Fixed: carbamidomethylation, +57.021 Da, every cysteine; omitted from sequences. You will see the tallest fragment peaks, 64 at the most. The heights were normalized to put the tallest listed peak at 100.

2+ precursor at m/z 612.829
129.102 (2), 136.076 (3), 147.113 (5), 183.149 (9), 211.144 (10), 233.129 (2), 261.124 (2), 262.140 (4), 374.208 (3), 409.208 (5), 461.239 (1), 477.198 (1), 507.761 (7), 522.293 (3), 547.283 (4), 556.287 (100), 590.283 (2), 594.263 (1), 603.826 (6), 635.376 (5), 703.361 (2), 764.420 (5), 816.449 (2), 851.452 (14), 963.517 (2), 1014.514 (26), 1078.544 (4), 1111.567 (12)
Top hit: LPYSELLFDK (very high)
Precursor neutral mass: 1223.643 Da
Stretches of unproven order: none
Marked peaks:
- y1, 147.113
- y2, 262.140
- y3, 409.208
- y4, 522.293
- y5, 635.376
- y6, 764.420
- y7, 851.452
- y8, 1014.514
- y8^2, 507.761
- y9, 1111.567
- y9^2, 556.287
- b2, 211.144
- b3, 374.208
- b4, 461.239
- b5, 590.283
- b6, 703.361
- b7, 816.449
- b8, 963.517
- b9, 1078.544
- y1-H2O, 129.102
- y9-H2O^2, 547.283
- a2, 183.149
- p-H2O^2, 603.826
- internal PY-CO, 233.129
- internal PY, 261.124
- internal PYSE, 477.198
- immonium Y, 136.076

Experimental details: Experimental condition: run type: standard. The technique used to fragment the peptides was HCD. These are synthetic peptides, not a digest.